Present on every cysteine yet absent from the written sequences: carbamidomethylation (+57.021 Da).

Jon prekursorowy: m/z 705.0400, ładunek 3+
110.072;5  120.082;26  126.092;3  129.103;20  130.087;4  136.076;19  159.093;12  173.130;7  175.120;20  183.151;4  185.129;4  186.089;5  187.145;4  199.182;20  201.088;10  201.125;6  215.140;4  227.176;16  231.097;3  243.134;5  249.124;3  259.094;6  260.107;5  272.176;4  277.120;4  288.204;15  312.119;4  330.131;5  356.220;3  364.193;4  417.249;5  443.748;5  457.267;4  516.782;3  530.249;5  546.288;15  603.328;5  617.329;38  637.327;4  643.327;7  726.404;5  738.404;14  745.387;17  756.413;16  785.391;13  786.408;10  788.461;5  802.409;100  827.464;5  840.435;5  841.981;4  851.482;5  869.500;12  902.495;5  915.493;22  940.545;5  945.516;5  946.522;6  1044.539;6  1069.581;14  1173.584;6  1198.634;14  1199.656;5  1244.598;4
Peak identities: 802.409 (y7); 617.329 (y5); 915.493 (y8); 175.120 (y1); 745.387 (y6); 756.413 (b6); 288.204 (y2); 546.288 (y4); 1198.634 (b10); 1069.581 (b9); 738.404 (b6-H2O); 785.391 (y7-NH3); 869.500 (b7); 201.088 (int AE); 1044.539 (y9); 1173.584 (y10); 259.094 (int EE); 851.482 (b7-H2O); 417.249 (y3); 940.545 (b8); 330.131 (int AEE); 186.089 (int GQ); 840.435 (b15-NH3²⁺); 243.134 (int EL); 215.140 (int LT); 1244.598 (y11); 187.145 (int LT-CO); 185.129 (int LA); 312.119 (int AEE-H2O); 364.193 (y6-H2O²⁺); 231.097 (int TE)
Possible identities: {"[Acetyl]-LLTEEKLAEELGQAEELR": 0.60, "LLTEEK[Acetyl]LAEELGQAEELR": 0.40}
Same sequence; the site is what is uncertain.
From protein: NBPF family member NBPF3 (NBPF3, Q9H094)
Location: 132-149
Protein's organism: Homo sapiens

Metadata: The sample was taken from Homo sapiens. enzyme=trypsin. Fragmentation technique: HCD.